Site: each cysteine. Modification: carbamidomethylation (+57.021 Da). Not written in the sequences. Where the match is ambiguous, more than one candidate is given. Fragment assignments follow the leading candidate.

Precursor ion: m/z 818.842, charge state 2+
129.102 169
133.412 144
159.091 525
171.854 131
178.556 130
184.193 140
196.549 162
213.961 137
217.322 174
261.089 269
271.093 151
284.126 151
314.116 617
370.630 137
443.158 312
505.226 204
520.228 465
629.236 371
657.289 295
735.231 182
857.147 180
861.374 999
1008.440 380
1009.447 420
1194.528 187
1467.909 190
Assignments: y5 (520.228) | y6 +H (657.289) | y8 +GF (861.374) | y9 +F (1008.440) | y10 +W (1194.528) | b3 +[Gln->pyro-Glu]-QAM (314.116) | b4 +E (443.158) | b5 +W (629.236) | internal ME (261.089) | immonium W (159.091) | y9 M+1 (1009.447)
Likeliest peptide: [Gln->pyro-Glu]-QAMEWFGFHGGACR - 0.90
Chemical formula: C73H97N21O19S2; Monoisotopic mass: 1635.6711 Da; Explained intensity: 67%; From protein: 4-hydroxy-2-oxoglutarate aldolase, mitochondrial (HOGA1, A0A671WT36); Location: 291-304; Neutral mass: 1635.669 Da; Residues whose order the peaks leave open: Q1-M3, G7-F8, G10-R14

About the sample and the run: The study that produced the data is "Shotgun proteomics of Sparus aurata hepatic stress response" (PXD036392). The sample material stems from Sparus aurata. Sample conditions: material: liver; trial: net handling; time: 45 days. Proteins were cut into peptides with trypsin. The measurements were made on Q Exactive.